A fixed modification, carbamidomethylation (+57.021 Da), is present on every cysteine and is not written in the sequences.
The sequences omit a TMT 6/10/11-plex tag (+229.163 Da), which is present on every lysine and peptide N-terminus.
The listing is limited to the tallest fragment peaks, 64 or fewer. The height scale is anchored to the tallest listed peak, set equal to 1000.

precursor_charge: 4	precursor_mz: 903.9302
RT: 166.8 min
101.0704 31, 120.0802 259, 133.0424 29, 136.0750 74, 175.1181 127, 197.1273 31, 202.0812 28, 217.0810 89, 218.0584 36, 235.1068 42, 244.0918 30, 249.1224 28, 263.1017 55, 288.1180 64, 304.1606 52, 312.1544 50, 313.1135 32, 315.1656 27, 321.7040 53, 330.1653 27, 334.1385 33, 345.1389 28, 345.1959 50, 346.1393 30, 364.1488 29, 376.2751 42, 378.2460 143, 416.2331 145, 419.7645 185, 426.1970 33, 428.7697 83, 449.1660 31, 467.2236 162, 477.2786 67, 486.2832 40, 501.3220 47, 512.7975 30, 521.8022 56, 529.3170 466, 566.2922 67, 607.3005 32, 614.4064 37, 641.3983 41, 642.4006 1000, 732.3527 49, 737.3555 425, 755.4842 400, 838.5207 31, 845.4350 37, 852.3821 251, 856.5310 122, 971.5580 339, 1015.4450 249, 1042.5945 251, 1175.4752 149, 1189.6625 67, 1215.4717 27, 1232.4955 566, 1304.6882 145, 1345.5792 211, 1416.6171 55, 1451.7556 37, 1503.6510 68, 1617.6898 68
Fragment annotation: 175.12 = y1 | 304.16 = y2 | 467.22 = y3 | 566.29 = y4 | 737.36 = y6 | 852.38 = y7 | 1015.45 = y8 | 1175.48 = y9 | 1232.50 = y10 | 1345.58 = y11 | 1416.62 = y12 | 1503.65 = y13 | 1617.69 = y14 | 345.20 = b1 | 416.23 = b2 | 529.32 = b3 | 642.40 = b4 | 755.48 = b5 | 856.53 = b6 | 971.56 = b7 | 1042.59 = b8 | 1189.66 = b9 | 1304.69 = b10 | 1451.76 = b11 | 1215.47 = y10-NH3 | 838.52 = b6-H2O | 501.32 = a3 | 614.41 = a4 | 202.08 = internal-NS | 217.08 = internal-TD | 218.06 = internal-GC | 235.11 = internal-FD-CO | 244.09 = internal-DQ | 249.12 = internal-FT | 263.10 = internal-FD | 288.12 = internal-TDA | 312.15 = internal-LTD-H2O | 315.17 = internal-SLN | 330.17 = internal-LTD | 334.14 = internal-DAF | 345.14 = internal-TDQ | 346.14 = internal-DFT-H2O | 364.15 = internal-DFT | 449.17 = internal-DAFD | 101.07 = imm(Q) | 120.08 = imm(F) | 133.04 = imm(C(cam)) | 136.08 = imm(Y)
Plausible peptides:
* DAILLTDAFDFTDQSLNSALGCYDGNVYER | confident, 99%
Modifications: only the fixed ones; Share of listed intensity explained: 87%; Backbone bonds with an ion: 24 of 29; Protein match: Acyl-coenzyme A oxidase (ACOX2, A0ABI7YSE2); Location: 619-648; Protein's organism: Felis catus; Precursor neutral mass: 3611.692 Da

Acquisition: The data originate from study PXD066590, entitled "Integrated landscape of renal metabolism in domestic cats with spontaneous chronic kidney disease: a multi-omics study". The sample is from Felis catus. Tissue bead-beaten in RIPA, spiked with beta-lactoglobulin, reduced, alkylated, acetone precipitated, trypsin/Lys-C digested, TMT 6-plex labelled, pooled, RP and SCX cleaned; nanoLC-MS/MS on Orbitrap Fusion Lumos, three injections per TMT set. Recorded for this sample: material: kidney cortex. The proteins were cleaved with trypsin. Instrument | Orbitrap Fusion Lumos.